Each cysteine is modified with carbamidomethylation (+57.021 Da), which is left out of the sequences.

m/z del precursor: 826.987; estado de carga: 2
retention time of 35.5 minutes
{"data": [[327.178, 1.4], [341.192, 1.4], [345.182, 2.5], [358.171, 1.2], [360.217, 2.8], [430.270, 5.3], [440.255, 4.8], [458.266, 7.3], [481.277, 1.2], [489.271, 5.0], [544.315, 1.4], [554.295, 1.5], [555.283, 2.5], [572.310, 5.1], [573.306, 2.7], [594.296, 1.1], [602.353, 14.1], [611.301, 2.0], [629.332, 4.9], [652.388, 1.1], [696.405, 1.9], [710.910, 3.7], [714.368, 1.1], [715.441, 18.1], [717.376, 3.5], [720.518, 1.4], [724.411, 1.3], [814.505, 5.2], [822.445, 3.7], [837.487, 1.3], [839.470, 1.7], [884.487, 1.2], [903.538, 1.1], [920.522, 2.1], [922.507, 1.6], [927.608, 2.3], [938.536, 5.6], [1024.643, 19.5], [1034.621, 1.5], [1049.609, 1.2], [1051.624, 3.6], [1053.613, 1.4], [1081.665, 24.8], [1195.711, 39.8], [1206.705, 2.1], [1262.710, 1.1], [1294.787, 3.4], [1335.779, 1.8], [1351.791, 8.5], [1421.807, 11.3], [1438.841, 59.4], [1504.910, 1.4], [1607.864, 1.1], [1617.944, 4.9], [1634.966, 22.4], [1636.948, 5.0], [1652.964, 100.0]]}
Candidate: TISGVNGPLVILENVK - 99%
Chemical formula: C74H129N19O23
Calculated monoisotopic mass: 1651.9509 Da
Bonds covered: 11 of 15
Precursor neutral mass: 1651.959 Da
Marked peaks:
1652.964 parent
1438.841 y_14
1195.711 y_11
1081.665 y_10
1024.643 y_9
715.441 y_6
602.353 y_5
1421.807 y_14-NH3
1351.791 y_13
458.266 b_5
938.536 b_10
430.270 a_5
814.505 y_7
572.310 b_6
489.271 y_4
629.332 b_7
440.255 b_5-H2O
822.445 b_9-NH3
710.910 y_14-H2O(2+)
1051.624 b_11
1294.787 y_12
555.283 b_6-NH3
927.608 y_8
920.522 b_10-H2O
839.470 b_9
554.295 b_6-H2O
544.315 a_6

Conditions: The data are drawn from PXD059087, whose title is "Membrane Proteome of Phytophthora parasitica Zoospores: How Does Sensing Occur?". The sample was prepared from Phytophthora nicotianae. Sample details: material: zoospore flagella membrane fraction; time: zoospore stage; medium: V8 liquid medium, then 2% water agar for 7 days, zoospores released in water; extract: membrane-enriched (Mem-PER), SDS-PAGE gel band in-gel tryptic digest. Proteins were digested with trypsin. Spectrometer: timsTOF Pro.